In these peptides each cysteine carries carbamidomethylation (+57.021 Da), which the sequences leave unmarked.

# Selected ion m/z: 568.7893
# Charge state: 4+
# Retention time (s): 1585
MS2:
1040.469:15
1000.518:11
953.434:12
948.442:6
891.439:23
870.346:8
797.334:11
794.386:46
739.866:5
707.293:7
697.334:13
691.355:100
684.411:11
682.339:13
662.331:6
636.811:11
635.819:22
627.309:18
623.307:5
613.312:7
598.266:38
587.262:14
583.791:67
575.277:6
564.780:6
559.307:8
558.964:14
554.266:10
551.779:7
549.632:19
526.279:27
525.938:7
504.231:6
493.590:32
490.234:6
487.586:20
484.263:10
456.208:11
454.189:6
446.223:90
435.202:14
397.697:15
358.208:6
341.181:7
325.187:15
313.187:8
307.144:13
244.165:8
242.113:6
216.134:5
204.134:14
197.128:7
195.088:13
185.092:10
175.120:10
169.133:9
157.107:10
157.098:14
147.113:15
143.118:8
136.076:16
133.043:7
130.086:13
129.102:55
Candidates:
- RPLGQMRPDDSKPPVYGACK [99%]
Theoretical neutral mass: 2271.1252 Da
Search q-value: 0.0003
Order not fixed by the main ion series: R1-D9, G17-A18
Identified fragments: 147.113: y1 +K | 307.144: y2 +C | 435.202: y4 +GA | 598.266: y5 +Y | 697.334: y6 +V | 794.386: y7 +P | 397.697: y7 2+ | 891.439: y8 +P | 446.223: y8 2+ | 526.279: b9 2+ | 583.791: b10 2+ +D | 627.309: b11 2+ +S | 691.355: b12 2+ +K | 493.590: b13 3+ +P | 525.938: b14 3+ +P | 558.964: b15 3+ +V | 613.312: b16 3+ +Y | 129.102: y1-H2O | 130.086: y1-NH3 | 175.120: b3-H2O 2+ | 575.277: b10-NH3 2+ | 169.133: PV-CO internal | 197.128: PV internal | 216.134: SK internal | 313.187: SKP internal | 133.043: immonium C(cam) | 136.076: immonium Y

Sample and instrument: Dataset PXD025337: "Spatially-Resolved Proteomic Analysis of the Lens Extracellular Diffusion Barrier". Sample from Bos taurus. Experimental condition: material: lens cortex (laser capture microdissected). Protein digestion was performed with trypsin. For these measurements the instrument was Q Exactive Plus and fragmentation was done by HCD.